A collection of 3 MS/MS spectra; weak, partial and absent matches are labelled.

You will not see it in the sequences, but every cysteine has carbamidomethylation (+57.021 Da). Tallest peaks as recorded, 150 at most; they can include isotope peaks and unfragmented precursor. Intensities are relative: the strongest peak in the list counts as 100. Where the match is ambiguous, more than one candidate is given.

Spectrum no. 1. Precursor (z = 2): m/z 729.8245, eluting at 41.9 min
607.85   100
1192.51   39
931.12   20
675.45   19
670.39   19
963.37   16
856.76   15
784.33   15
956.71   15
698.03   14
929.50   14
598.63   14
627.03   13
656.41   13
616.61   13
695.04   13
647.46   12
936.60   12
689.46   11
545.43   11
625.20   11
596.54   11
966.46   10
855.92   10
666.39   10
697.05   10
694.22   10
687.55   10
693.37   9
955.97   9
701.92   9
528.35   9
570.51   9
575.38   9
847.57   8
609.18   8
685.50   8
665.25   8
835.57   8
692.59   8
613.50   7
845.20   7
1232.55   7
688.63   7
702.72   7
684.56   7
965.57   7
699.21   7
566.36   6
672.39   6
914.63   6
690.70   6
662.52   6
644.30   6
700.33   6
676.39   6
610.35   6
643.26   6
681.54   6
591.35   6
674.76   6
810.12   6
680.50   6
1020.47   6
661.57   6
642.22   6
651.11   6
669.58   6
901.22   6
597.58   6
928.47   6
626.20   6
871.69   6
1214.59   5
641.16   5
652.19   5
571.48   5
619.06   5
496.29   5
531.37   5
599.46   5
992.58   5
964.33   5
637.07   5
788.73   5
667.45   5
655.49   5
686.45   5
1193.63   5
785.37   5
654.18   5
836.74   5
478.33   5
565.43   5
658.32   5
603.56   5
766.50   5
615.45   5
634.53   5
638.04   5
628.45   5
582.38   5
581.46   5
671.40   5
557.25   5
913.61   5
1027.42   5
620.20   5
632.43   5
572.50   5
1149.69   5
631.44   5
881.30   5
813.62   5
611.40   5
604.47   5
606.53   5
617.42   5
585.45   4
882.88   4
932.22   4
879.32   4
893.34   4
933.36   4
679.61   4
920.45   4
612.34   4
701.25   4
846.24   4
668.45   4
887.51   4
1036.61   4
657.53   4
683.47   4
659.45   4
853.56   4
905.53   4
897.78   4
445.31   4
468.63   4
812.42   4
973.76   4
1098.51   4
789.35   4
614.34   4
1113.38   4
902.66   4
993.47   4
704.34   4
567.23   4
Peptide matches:
1. IIPGFM(ox)CQGGDFT (very likely)
Peaks accounted for: y5 496.29; b5 528.35; b6 675.45; b6 M+1 676.39; y7 784.33; y7 M+1 785.37; y8 931.12; y8 M+1 932.22; b8 963.37; b8 M+1 964.33; b9 1020.47; b11 1192.51; b11 M+1 1193.63

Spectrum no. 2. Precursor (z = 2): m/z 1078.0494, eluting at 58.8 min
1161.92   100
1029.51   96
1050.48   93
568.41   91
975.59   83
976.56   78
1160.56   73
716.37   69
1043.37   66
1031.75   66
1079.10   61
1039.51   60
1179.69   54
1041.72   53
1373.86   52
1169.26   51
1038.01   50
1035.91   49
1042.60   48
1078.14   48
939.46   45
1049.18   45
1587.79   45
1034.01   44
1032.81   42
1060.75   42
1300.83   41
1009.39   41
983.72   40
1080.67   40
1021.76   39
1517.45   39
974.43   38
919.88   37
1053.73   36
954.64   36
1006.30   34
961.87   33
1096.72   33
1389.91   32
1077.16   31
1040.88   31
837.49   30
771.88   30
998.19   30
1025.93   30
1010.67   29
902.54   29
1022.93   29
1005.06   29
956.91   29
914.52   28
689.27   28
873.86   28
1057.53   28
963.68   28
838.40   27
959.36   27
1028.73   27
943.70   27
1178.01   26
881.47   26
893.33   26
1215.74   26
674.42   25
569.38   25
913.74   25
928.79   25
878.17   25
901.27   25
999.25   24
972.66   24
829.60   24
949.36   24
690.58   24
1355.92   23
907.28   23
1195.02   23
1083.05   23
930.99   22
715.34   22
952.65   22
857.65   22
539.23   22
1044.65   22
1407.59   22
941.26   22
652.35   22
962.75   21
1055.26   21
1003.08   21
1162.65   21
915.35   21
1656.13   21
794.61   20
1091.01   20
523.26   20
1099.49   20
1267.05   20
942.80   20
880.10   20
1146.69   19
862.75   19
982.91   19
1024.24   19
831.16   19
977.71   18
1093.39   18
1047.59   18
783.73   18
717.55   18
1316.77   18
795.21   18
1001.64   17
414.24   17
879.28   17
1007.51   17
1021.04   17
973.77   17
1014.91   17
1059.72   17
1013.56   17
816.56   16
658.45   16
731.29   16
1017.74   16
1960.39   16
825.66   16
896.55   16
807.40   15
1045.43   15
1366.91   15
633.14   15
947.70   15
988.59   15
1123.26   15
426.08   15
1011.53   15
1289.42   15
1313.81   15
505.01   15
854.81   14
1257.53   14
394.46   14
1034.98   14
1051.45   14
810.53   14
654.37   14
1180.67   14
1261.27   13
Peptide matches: no confident match

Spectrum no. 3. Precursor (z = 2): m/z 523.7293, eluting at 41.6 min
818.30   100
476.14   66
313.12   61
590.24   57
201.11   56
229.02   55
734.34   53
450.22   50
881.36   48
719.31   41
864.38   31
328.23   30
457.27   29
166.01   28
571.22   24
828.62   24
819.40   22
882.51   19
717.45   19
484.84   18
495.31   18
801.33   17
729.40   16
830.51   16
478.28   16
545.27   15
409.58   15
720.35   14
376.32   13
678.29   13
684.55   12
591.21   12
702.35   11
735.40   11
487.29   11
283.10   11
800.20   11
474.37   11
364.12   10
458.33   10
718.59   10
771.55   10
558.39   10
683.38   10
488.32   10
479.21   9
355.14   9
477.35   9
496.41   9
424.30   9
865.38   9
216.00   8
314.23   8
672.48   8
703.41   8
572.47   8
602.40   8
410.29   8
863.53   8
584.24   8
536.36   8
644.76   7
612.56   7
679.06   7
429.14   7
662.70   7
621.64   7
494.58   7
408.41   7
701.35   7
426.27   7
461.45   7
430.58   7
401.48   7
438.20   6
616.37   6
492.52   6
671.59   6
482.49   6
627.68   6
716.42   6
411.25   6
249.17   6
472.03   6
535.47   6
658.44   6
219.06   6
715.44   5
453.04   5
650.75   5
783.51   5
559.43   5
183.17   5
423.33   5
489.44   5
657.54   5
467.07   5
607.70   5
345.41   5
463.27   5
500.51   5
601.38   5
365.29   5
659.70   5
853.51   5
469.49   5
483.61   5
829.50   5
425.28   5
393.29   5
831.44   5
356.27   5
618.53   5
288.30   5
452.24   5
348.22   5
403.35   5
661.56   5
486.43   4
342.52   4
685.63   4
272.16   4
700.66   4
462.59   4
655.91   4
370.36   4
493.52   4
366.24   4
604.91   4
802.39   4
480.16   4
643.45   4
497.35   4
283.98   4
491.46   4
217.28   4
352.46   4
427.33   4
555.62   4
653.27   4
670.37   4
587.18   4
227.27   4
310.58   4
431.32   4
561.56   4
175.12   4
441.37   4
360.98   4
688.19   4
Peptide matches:
1. DIVENYFM(ox) (near certain)
Peaks accounted for: y1 166.01; a2 201.11; b2 229.02; y2 313.12; b3 328.23; b4 457.27; b4 M+1 458.33; y3 476.14; b5 571.22; y4 590.24; y4 M+1 591.21; y5 719.31; y5 M+1 720.35; b6 734.34; b6 M+1 735.40; y6-17 801.33; y6-17 M+1 802.39; y6 818.30; y6 M+1 819.40; b7-17 864.38; b7-17 M+1 865.38; b7 881.36; b7 M+1 882.51

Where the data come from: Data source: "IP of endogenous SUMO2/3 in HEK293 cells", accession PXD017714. Sample organism: Homo sapiens. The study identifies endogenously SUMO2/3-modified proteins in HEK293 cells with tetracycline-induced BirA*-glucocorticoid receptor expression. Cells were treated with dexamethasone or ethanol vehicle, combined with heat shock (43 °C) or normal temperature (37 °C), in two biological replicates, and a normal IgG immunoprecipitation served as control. Protease for the digest: trypsin. The mass spectrometer used was LTQ Orbitrap Elite, with CID as the fragmentation method. Expect fragment mass errors of up to 0.5 m/z.